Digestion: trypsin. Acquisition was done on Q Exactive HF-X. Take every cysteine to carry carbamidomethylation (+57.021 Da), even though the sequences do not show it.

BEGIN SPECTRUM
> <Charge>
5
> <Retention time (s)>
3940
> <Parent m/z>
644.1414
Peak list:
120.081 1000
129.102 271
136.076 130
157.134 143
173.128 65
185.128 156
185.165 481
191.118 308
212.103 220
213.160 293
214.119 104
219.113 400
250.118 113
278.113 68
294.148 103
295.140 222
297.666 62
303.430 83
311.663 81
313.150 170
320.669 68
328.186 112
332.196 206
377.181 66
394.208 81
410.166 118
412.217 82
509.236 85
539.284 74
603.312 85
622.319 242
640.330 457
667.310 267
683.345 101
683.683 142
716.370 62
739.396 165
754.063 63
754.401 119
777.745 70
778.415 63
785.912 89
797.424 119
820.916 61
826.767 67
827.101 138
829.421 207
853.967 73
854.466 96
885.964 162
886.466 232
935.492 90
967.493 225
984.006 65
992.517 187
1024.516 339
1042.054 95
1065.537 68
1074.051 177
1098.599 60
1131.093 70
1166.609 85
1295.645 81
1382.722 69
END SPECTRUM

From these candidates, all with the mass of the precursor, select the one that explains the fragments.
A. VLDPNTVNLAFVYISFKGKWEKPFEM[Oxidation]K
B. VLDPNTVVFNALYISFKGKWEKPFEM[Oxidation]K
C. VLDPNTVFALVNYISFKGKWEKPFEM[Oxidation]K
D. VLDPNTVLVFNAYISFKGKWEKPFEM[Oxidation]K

The peptide is VLDPNTVFALVNYISFKGKWEKPFEM[Oxidation]K (C).

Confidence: very strong
Peak identities:
120.081  imm. F
129.102  y1-H2O
136.076  imm. Y
157.134  AL-CO internal
185.128  AL internal
185.165  a2
191.118  FA-CO internal
212.103  PN internal
213.160  b2
214.119  VN internal
219.113  FA internal
250.118  NY-CO internal
278.113  NY internal
294.148  y2
295.140  PNT-H2O internal
313.150  PNT internal
328.186  b3
332.196  FAL internal
377.181  VNY internal
412.217  PNTV internal
539.284  b5
603.312  y5-CH4SO
622.319  b6-H2O
640.330  b6
667.310  y5
683.345  y16^3+
683.683  y16^3+ isotope
716.370  y17^3+
739.396  b7
754.063  y18^3+
754.401  y18^3+ isotope
777.745  y19^3+
785.912  y12^2+
797.424  y13-CH4SO^2+
820.916  y13-NH3^2+
826.767  y20^3+
827.101  y20^3+ isotope
829.421  y13^2+
853.967  y14-CH4SO^2+
854.466  y14-CH4SO^2+ isotope
885.964  y14^2+
886.466  b8
935.492  y15-CH4SO^2+
967.493  y15^2+
992.517  y16-CH4SO^2+
1024.516  y16^2+
1042.054  y17-CH4SO^2+
1065.537  y17-NH3^2+
1074.051  y17^2+
1295.645  y10